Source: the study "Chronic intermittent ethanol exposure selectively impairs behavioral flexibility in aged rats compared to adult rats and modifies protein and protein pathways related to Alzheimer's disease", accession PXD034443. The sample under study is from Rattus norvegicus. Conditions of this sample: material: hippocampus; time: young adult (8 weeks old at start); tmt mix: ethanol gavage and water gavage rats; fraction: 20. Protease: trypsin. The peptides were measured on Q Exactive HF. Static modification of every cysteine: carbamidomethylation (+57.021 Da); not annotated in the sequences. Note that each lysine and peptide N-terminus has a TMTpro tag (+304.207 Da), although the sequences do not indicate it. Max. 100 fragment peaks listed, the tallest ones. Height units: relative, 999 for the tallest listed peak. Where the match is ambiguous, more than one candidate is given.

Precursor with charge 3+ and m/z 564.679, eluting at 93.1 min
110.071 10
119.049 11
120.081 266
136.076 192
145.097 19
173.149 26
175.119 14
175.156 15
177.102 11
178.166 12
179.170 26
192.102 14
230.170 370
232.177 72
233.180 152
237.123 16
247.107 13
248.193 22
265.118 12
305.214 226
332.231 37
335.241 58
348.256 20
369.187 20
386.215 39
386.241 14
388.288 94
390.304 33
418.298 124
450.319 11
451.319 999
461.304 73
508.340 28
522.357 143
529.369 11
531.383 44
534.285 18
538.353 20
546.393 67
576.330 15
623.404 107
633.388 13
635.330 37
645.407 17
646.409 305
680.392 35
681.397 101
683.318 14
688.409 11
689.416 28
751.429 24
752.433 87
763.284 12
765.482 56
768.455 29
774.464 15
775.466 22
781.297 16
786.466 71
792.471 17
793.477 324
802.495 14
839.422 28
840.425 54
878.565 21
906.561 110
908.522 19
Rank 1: IIDFIYTAK
Estimated probability: 0.99
Runners-up: none found
Chemical formula: C69[13C]14H132N12[15N]4O20
Calculated mass: 1691.0155 Da
Share of listed intensity explained: 63%
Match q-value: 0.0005
Interpreted peaks:
  451.319 y1
  522.357 y2
  623.404 y3
  786.466 y4
  418.298 b1
  531.383 b2
  646.409 b3
  793.477 b4
  906.561 b5
  768.455 y4-18
  775.466 b4-18
  390.304 a1
  765.482 a4
  878.565 a5
  237.123 internal YT-28
  247.107 internal YT-18
  265.118 internal YT
  120.081 immonium F
  136.076 immonium Y
  305.214 cleaved tag